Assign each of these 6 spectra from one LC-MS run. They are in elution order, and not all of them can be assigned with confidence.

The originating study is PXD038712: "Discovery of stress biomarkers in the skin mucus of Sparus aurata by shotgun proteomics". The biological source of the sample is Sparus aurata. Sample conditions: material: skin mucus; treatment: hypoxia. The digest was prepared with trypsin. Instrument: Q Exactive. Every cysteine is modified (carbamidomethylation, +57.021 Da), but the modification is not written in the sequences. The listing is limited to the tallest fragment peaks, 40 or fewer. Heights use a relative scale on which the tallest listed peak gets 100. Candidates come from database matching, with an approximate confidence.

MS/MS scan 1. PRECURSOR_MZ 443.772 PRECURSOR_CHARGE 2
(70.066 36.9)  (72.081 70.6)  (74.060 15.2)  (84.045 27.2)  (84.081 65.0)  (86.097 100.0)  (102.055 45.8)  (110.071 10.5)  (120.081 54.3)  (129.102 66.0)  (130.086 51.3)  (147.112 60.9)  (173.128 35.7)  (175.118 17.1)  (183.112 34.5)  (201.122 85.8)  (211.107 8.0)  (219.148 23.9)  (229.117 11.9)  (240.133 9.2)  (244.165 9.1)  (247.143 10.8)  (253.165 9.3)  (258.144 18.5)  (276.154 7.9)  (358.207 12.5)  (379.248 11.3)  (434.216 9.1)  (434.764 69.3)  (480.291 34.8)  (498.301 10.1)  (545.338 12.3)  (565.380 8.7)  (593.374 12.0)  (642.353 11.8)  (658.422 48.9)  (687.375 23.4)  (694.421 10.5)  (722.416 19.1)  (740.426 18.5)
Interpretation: EVLRIEK [95%]
Chemical formula: C39H71N11O12; Measured neutral mass: 885.529 Da; Residues whose order the peaks leave open: none
Assignments:
(70.066 36.9)[unknown]  (72.081 70.6)[Imm-V]  (74.060 15.2)[unknown]  (84.045 27.2)[Imm-E-H2O]  (84.081 65.0)[Imm-K-NH3]  (86.097 100.0)[Imm-L/I]  (102.055 45.8)[a1]  (110.071 10.5)[unknown]  (120.081 54.3)[unknown]  (129.102 66.0)[y1-H2O]  (130.086 51.3)[y1-NH3]  (147.112 60.9)[y1]  (173.128 35.7)[unknown]  (175.118 17.1)[unknown]  (183.112 34.5)[unknown]  (201.122 85.8)[a2]  (211.107 8.0)[b2-H2O]  (219.148 23.9)[unknown]  (229.117 11.9)[b2]  (240.133 9.2)[unknown]  (244.165 9.1)[unknown]  (247.143 10.8)[unknown]  (253.165 9.3)[unknown]  (258.144 18.5)[y2-H2O]  (276.154 7.9)[y2]  (358.207 12.5)[unknown]  (379.248 11.3)[y6++]  (434.216 9.1)[unknown]  (434.764 69.3)[prec-H2O++]  (480.291 34.8)[b4-H2O]  (498.301 10.1)[b4]  (545.338 12.3)[y4]  (565.380 8.7)[unknown]  (593.374 12.0)[b5-H2O]  (642.353 11.8)[unknown]  (658.422 48.9)[y5]  (687.375 23.4)[unknown]  (694.421 10.5)[unknown]  (722.416 19.1)[b6-H2O]  (740.426 18.5)[b6]

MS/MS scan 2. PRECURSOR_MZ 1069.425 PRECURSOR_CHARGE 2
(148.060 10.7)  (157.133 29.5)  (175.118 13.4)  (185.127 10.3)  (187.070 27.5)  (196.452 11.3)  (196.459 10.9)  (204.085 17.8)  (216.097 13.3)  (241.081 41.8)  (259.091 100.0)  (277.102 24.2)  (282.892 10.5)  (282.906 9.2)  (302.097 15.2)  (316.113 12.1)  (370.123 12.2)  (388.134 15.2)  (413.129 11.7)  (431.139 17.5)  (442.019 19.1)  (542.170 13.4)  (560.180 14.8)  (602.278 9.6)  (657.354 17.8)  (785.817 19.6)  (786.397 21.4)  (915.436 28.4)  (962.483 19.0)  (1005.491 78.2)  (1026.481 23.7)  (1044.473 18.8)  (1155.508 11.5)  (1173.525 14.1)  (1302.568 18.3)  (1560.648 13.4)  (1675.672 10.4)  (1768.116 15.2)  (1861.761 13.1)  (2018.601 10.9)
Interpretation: unknown
Measured neutral mass: 2136.835 Da

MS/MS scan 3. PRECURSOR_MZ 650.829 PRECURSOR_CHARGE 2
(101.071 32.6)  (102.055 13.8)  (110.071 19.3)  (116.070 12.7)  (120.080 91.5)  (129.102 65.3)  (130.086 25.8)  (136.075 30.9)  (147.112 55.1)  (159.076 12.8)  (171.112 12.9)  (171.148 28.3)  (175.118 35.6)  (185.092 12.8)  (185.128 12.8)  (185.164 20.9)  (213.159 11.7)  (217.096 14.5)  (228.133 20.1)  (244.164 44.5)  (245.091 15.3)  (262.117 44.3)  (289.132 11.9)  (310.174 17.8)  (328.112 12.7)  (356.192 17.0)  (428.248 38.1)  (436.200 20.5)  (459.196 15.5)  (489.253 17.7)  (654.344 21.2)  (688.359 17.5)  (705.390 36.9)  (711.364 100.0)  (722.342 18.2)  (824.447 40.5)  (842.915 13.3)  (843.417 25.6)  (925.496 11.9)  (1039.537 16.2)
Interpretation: not identified
Measured neutral mass: 1299.643 Da

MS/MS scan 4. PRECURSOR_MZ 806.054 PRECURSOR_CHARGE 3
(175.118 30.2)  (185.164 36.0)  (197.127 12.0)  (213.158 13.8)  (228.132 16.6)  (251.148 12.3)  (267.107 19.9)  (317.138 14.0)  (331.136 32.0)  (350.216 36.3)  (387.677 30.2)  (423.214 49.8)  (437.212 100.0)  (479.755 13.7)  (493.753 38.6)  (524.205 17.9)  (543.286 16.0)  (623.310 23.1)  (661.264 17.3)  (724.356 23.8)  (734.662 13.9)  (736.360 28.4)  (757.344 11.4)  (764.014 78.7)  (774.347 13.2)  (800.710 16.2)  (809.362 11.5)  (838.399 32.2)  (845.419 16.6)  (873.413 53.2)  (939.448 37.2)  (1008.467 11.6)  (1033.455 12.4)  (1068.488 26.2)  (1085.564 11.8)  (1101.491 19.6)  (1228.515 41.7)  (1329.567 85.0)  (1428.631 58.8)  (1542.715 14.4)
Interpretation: unidentified
Measured neutral mass: 2415.140 Da

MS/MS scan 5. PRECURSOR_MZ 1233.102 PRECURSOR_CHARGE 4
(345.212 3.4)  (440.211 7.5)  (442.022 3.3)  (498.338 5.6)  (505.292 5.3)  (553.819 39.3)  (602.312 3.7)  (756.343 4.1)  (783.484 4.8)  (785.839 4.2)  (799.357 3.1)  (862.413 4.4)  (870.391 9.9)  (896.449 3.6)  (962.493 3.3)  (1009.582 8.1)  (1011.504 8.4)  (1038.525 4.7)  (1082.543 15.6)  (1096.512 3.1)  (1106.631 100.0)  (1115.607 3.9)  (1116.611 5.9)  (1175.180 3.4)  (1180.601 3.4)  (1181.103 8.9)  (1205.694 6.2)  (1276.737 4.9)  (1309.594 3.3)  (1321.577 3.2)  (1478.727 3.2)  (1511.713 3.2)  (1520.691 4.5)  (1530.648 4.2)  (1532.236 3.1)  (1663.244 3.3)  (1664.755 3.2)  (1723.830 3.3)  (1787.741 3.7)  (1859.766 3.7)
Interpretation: unknown
Measured neutral mass: 4928.379 Da

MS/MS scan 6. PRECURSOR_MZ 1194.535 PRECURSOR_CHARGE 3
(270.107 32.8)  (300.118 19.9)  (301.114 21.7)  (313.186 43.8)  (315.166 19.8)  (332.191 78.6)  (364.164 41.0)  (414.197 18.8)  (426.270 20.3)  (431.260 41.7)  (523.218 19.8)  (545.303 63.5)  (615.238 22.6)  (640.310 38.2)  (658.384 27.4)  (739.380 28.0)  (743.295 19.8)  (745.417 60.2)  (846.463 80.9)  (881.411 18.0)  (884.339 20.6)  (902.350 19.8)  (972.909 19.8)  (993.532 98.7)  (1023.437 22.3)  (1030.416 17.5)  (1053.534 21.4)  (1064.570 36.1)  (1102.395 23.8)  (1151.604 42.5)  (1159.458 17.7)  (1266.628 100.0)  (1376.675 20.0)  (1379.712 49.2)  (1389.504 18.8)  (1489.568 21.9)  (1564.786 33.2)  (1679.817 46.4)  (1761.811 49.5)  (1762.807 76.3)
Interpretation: no peptide assigned
Measured neutral mass: 3580.583 Da